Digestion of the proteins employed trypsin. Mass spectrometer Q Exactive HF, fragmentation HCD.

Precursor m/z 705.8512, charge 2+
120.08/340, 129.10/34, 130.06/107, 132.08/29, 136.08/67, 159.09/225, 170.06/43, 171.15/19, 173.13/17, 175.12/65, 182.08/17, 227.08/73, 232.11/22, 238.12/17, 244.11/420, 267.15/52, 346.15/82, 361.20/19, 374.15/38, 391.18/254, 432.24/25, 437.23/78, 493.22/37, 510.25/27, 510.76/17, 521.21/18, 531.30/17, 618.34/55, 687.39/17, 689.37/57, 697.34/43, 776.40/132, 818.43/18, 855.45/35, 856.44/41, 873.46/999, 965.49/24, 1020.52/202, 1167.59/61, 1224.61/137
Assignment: WGFFPSASLGWR
Certainty: 0.50
Close rivals: WGFFPSASIGWR (prob. 0.50)
Precursor neutral mass: 1409.688 Da
Matched peaks for the first candidate:
120.08/340 "imm(F)", 129.10/34 "?", 130.06/107 "?", 132.08/29 "?", 136.08/67 "?", 159.09/225 "imm(W)", 170.06/43 "?", 171.15/19 "?", 173.13/17 "?", 175.12/65 "y1", 182.08/17 "?", 227.08/73 "?", 232.11/22 "?", 238.12/17 "?", 244.11/420 "b2", 267.15/52 "?", 346.15/82 "?", 361.20/19 "y2", 374.15/38 "?", 391.18/254 "b3", 432.24/25 "?", 437.23/78 "y8(2+)", 493.22/37 "?", 510.25/27 "?", 510.76/17 "y9(2+)", 521.21/18 "?", 531.30/17 "y4", 618.34/55 "y5", 687.39/17 "?", 689.37/57 "y6", 697.34/43 "precursor-NH3(2+)", 776.40/132 "y7", 818.43/18 "?", 855.45/35 "y8-H2O", 856.44/41 "y8-NH3", 873.46/999 "y8", 965.49/24 "?", 1020.52/202 "y9", 1167.59/61 "y10", 1224.61/137 "y11"